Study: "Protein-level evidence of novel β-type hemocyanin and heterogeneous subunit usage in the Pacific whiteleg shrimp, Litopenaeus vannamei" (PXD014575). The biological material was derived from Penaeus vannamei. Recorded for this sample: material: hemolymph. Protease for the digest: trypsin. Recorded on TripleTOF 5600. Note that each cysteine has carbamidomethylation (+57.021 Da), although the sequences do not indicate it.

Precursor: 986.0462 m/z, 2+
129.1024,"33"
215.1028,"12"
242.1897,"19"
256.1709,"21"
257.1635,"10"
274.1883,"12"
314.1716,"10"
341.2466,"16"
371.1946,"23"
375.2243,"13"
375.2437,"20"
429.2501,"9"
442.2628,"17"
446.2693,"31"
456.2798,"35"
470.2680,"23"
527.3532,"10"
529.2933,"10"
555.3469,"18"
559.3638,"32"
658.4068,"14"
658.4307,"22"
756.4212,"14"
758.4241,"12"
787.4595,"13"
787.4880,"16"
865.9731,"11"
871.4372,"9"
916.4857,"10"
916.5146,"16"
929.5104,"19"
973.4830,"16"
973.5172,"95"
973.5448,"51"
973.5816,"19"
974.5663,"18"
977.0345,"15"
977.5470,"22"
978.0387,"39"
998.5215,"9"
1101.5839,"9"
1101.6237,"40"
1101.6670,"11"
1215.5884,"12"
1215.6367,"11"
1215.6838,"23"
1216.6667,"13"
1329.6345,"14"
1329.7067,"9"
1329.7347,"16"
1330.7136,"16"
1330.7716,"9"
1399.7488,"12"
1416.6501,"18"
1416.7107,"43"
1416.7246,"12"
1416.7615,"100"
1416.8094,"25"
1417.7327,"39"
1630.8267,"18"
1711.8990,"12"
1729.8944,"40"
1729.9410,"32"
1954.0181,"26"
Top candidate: IKVDVSNNKGEEVLATVR (firm, 99%)
PTMs: none
Chemical formula: C84H147N25O29
Mass error: -0.9 ppm
Explained intensity: 45%
Measured neutral mass: 1970.078 Da
Residues whose order the peaks leave open: A15-T16, V17-R18
Peak annotations: 274.1883 y2 | 446.2693 y4 | 559.3638 y5 | 658.4307 y6 | 787.4595 y7 | 916.5146 y8 | 973.5448 y9 | 1101.6237 y10 | 1215.6838 y11 | 1329.7067 y12 | 1416.7615 y13 | 758.4241 y14++ | 1630.8267 y15 | 1729.8944 y16 | 929.5104 y17++ | 242.1897 b2 | 456.2798 b4 | 555.3469 b5 | 756.4212 b7 | 257.1635 y2-NH3 | 429.2501 y4-NH3 | 1711.8990 y16-H2O | 527.3532 a5 | 977.0345 precursor-H2O++ | 977.5470 precursor-NH3++ | 215.1028 internal VD | 314.1716 internal VDV